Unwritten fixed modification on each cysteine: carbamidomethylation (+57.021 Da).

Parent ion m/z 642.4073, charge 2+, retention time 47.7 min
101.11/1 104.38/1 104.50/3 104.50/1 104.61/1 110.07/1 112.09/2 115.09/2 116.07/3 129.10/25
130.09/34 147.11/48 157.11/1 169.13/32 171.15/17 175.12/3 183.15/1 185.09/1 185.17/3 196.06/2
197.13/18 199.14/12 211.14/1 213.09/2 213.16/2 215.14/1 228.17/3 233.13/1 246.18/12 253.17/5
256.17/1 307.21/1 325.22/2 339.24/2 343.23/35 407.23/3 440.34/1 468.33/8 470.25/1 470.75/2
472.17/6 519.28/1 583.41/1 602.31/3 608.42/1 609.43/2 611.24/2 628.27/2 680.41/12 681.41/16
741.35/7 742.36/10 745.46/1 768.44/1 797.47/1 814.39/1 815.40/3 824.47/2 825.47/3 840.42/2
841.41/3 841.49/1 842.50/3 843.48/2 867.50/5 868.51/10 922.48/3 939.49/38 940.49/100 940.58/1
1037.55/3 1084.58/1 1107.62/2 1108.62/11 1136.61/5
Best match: KPVITPIKPYK (confidence 85%)
PTMs: none
Molecular formula: C63H106N14O14
Share of listed intensity explained: 21%
Cleavages seen: 4 of 10
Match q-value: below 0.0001
Taxon: Staphylococcus aureus
Observed mass: 1282.800 Da
Order taken from the database: K1-V3, I4-T5, P6-K8, P9-Y10
Matched peaks: 101.11 [a1]; 129.10 [y1-H2O]; 130.09 [y1-NH3]; 147.11 [y1]; 307.21 [b3-H2O]; 325.22 [b3]; 407.23 [y3]; 745.46 [y6]

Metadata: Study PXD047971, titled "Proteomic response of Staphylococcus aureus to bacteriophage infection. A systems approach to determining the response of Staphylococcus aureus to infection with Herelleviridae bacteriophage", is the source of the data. Sample from Staphylococcus aureus. Experimental condition: strain: SA191REV (sequence type 239); material: cells; medium: LB. Proteins were cut into peptides with trypsin. Instrument | Q Exactive HF.